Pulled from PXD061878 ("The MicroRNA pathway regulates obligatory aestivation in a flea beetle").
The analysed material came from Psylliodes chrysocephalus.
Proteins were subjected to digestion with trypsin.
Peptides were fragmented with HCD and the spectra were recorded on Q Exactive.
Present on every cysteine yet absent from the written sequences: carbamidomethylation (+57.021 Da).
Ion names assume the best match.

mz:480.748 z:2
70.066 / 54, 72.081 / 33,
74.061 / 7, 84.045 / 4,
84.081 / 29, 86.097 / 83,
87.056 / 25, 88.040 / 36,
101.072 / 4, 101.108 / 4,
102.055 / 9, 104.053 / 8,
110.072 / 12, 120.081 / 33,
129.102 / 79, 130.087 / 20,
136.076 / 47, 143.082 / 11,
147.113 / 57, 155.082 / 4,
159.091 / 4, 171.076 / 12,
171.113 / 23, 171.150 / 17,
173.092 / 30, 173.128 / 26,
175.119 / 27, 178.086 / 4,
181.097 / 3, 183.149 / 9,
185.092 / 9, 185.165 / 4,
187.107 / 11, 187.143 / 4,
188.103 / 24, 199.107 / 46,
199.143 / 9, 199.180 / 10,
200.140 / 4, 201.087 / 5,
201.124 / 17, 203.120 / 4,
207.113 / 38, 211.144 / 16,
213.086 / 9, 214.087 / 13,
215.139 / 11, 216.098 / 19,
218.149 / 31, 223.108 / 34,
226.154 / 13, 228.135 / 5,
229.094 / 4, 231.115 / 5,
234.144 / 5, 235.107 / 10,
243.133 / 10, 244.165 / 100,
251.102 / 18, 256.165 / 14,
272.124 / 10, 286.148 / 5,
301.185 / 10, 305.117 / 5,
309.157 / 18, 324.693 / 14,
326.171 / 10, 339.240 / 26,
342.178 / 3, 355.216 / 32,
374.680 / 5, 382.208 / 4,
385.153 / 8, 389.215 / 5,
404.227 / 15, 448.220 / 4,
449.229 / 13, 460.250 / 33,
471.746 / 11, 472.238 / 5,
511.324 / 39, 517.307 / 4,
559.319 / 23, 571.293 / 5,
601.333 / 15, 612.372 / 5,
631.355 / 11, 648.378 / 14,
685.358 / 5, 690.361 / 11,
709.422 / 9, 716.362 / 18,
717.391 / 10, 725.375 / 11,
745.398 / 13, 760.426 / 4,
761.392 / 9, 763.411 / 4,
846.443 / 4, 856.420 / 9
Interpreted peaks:
m/z 147.113: y1
m/z 218.149: y2
m/z 404.227: y3
m/z 517.307: y4
m/z 631.355: y5
m/z 745.398: y6
m/z 846.443: y7
m/z 216.098: b2
m/z 129.102: y1-H2O
m/z 130.087: y1-NH3
m/z 200.140: y2-H2O
m/z 201.124: y2-NH3
m/z 87.056: a1
m/z 188.103: a2
m/z 471.746: parent-H2O^2
m/z 472.238: parent-NH3^2
m/z 342.178: NNL internal
m/z 74.061: immonium T
m/z 84.081: immonium K-NH3
m/z 86.097: immonium L/I
m/z 101.108: immonium K
m/z 159.091: immonium W
Proposed peptides: {"NTNNLWAK": 0.95}
PTMs: none
Formula: C42H65N13O13
Monoisotopic mass: 959.4825 Da
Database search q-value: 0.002
Neutral mass: 959.481 Da
Order taken from the database: none